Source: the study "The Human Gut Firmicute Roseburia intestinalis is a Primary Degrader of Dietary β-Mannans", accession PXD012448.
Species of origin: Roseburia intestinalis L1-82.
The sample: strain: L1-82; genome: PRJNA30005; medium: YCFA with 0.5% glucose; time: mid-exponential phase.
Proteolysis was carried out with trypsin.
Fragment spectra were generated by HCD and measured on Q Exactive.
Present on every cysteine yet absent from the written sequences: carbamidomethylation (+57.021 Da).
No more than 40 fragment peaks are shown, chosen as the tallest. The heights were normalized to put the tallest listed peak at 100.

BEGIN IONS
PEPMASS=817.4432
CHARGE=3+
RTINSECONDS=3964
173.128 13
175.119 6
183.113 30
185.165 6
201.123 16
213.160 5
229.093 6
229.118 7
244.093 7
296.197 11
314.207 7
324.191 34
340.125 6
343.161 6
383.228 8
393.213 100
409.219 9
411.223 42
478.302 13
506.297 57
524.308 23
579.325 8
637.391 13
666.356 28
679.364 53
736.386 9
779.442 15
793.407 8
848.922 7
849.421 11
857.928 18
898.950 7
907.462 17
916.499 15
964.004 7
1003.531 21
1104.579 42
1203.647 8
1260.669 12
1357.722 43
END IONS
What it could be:
1. [Gln->pyro-Glu]-QVLSLLVENNPGVTSHISGLFSR: near certain
Calculated monoisotopic mass: 2449.2965 Da
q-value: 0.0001
Protein match: Acetolactate synthase small subunit (ilvN, C7GFH2)
Residues: 4-26
Observed mass: 2449.308 Da
Peak identities:
y1 175.119
y3 409.219
y5 579.325
y6 666.356
y7 779.442
y8 916.499
y9 1003.531
y10 1104.579
y11 1203.647
y12 1260.669
y13 1357.722
y13^2 679.364
y14^2 736.386
y15^2 793.407
y16^2 857.928
y17^2 907.462
y18^2 964.004
b3 324.191
b4 411.223
b5 524.308
b6 637.391
y16-H2O^2 848.922
y16-NH3^2 849.421
y17-NH3^2 898.950
b4-H2O 393.213
b5-H2O 506.297
a2 183.113
a3 296.197
a4 383.228
internal-LS-CO 173.128
internal-VL-CO 185.165
internal-LS 201.123
internal-VL 213.160
internal-NN 229.093
internal-VE 229.118
internal-EN 244.093
internal-LSL 314.207
internal-VEN 343.161